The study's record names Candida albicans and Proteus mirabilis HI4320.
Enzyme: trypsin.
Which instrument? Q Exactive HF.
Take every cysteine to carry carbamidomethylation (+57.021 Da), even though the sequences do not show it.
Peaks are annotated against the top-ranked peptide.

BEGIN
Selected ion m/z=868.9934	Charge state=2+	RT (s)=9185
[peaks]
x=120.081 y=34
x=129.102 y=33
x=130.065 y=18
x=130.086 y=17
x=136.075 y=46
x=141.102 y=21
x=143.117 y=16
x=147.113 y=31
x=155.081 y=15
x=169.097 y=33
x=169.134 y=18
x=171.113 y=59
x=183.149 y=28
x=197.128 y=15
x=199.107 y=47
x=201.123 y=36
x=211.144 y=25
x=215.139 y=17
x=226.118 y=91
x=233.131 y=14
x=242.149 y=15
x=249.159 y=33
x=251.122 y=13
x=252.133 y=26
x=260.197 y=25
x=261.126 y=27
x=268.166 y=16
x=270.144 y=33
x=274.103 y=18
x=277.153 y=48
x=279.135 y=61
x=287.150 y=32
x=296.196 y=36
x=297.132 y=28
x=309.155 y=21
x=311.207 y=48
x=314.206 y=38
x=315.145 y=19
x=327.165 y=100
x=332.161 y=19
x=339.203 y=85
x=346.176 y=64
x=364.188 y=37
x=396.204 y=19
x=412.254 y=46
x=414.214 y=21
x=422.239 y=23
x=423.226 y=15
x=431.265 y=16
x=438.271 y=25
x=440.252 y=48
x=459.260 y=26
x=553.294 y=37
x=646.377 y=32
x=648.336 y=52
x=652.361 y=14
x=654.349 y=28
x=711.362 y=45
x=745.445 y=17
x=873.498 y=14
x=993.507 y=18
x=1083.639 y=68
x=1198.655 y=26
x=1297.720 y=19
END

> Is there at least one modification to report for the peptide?
No modifications to list.

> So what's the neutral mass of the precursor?
1735.972 Da, i.e. (m/z − 1.00728) × 2.

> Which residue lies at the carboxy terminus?
Lysine, symbol K.

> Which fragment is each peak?
y1 +K = 147.113, y2 +L = 260.197, y6 = 646.377, y7 +V = 745.445, y8 +Q = 873.498, y10 +PI = 1083.639, y11 +D = 1198.655, y12 +V = 1297.720, b2 +TP = 199.107, b3 +A = 270.144, b4 +G = 327.165, b5 +I = 440.252, b7 +VD = 654.349, y1-H2O = 129.102, y1-NH3 = 130.086, b3-H2O = 252.133, b4-H2O = 309.155, b5-H2O = 422.239, a2 = 171.113, a3 = 242.149, a5 = 412.254, int PAG = 226.118, int SAD = 274.103, int PIQ = 339.203, int PIQV = 438.271, int PAGIVD = 553.294

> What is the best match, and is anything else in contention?
TPAGIVDPIQVSADILK
Est. probability: 99%
Further peaks fit a co-eluting peptide: QWVIDTPFTPQFEK, 2+, precursor 868.44. Ions: b2 = 315.145, b3 = 414.214, y3 = 423.226, y5 = 648.336, y8 = 993.507